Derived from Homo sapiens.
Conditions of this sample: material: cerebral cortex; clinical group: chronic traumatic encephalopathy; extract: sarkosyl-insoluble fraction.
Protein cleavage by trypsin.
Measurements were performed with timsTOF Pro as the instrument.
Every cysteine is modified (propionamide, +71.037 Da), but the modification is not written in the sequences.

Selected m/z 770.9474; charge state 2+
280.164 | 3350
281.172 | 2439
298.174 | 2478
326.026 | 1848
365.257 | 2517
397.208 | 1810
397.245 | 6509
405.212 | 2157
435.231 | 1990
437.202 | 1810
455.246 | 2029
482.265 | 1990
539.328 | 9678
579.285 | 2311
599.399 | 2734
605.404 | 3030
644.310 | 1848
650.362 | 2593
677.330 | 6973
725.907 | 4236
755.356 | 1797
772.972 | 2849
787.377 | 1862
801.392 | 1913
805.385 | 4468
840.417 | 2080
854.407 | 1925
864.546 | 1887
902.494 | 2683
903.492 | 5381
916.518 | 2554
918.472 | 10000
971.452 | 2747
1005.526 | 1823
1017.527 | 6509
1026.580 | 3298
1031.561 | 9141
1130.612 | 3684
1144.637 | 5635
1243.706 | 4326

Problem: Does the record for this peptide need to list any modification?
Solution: No modification to report.

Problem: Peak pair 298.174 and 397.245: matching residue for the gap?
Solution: Gap 99.071: valine (V), residue mass 99.068.

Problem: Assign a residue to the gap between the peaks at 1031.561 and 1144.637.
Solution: The observed gap, 113.076, agrees with the residue mass of leucine or isoleucine (L/I), 113.084.

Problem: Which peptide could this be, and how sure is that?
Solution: PSIVLLLQCDIQK - 99%

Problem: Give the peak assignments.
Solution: b3-H2O 280.164; b3 298.174; b4 397.245; b6-H2O 605.404; y5 677.330; y6-H2O 787.377; y6 805.385; b8 864.546; y7 918.472; y8 1031.561; y9 1144.637; y10 1243.706